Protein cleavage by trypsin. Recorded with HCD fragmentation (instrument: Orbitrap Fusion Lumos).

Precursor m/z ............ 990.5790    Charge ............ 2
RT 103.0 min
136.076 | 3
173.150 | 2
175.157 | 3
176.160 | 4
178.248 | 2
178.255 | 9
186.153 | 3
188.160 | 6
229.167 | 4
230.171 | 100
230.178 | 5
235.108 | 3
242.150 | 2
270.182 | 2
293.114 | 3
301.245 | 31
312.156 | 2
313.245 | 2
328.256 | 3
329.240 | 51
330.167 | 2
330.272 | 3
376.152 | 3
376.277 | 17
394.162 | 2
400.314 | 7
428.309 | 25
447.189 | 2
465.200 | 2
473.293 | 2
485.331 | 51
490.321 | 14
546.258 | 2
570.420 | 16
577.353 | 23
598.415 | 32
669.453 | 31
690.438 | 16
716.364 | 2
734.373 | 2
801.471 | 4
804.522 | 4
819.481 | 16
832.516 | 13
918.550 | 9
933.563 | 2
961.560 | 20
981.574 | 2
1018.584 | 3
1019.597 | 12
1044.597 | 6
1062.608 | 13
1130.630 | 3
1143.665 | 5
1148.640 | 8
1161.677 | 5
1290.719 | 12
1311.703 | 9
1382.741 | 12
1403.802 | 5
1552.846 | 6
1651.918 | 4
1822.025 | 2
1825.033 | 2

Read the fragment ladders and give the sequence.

The precursor ion at m/z 990.5790 carries charge 2+, so its neutral mass is 1979.143 Da.

The y ladder begins at 19.018 (water plus a proton) and is read from the C-terminus:
y1 376.277: +357.259 = K(+229.16)
y2 490.321: +114.044 = N
y3 577.353: +87.032 = S
y4 690.438: +113.085 = L/I
y5 819.481: +129.043 = E
y6 918.550: +99.069 = V
y7 1019.597: +101.047 = T
y8 1148.640: +129.043 = E
y9 1311.703: +163.063 = Y
y10 1382.741: +71.038 = A
y12 1552.846: +170.105 = a mass that would fit A + V, or G + L/I
y13 1651.918: +99.072 = V
Subtracting the last y ion from MH+: 328.23 = V with the terminal +229.16

The b series goes from the N-terminus, and its starting value is a proton (1.007):
b1 329.240: +328.233 = V with the terminal +229.16
b2 428.309: +99.069 = V
b3 485.331: +57.022 = G
b4 598.415: +113.084 = L/I
b5 669.453: +71.038 = A
b6 832.516: +163.063 = Y
b7 961.560: +129.044 = E
b8 1062.608: +101.048 = T
b9 1161.677: +99.069 = V
b10 1290.719: +129.042 = E
b11 1403.802: +113.083 = L/I
MH+ less water exceeds the last b ion by 558.34, corresponding to an unassigned stretch

The peptide comes out as [TMT6plex]-VVGIAYETVELSNK[TMT6plex], calculated mass 1979.134 Da. Note that the steps do not separate L from I.

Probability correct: 0.99
Peak assignments:
- 136.076: immonium Y
- 230.171: intact tag
- 235.108: internal-AY
- 242.150: internal-GIA
- 270.182: internal-VGI
- 293.114: internal-YE
- 301.245: a1
- 312.156: internal-ETV-H2O
- 329.240: b1
- 330.167: internal-ETV
- 376.152: internal-YET-H2O
- 376.277: y1
- 394.162: internal-YET
- 400.314: a2
- 428.309: b2
- 465.200: internal-AYET
- 473.293: y2-NH3
- 485.331: b3
- 490.321: y2
- 570.420: a4
- 577.353: y3
- 598.415: b4
- 669.453: b5
- 690.438: y4
- 801.471: y5-H2O
- 804.522: a6
- 819.481: y5
- 832.516: b6
- 918.550: y6
- 933.563: a7
- 961.560: b7
- 981.574: precursor-H2O 2+
- 1019.597: y7
- 1044.597: b8-H2O
- 1062.608: b8
- 1130.630: y8-H2O
- 1143.665: b9-H2O
- 1148.640: y8
- 1161.677: b9
- 1290.719: b10
- 1311.703: y9
- 1382.741: y10
- 1403.802: b11
- 1552.846: y12
- 1651.918: y13